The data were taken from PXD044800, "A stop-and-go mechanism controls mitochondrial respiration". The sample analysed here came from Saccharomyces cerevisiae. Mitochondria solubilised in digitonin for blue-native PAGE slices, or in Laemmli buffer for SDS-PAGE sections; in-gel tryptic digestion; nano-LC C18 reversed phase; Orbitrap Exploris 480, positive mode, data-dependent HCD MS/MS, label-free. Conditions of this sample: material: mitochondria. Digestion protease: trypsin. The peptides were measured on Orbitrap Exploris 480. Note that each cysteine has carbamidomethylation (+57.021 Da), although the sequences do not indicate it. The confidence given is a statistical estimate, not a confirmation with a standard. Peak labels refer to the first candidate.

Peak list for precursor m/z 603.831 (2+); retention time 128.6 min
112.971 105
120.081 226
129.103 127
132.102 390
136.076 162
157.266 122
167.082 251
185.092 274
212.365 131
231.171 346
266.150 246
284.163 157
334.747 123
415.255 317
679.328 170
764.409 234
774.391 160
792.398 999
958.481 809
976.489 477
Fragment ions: 132.102 y1, 136.076 imm. Y, 167.082 int. PS-H2O, 185.092 int. PS, 231.171 y2, 266.150 int. PSV-H2O, 284.163 int. PSV, 415.255 y4, 679.328 b5, 764.409 a6, 774.391 b6-H2O, 792.398 b6, 958.481 b8-H2O, 976.489 b8
What it could be:
#1 KYNWSLPSVL 85%
Mods: none
Molecular formula: C58H87N13O15
Calculated monoisotopic mass: 1205.6445 Da
Cleavages seen: 4 of 9
Species: Saccharomyces cerevisiae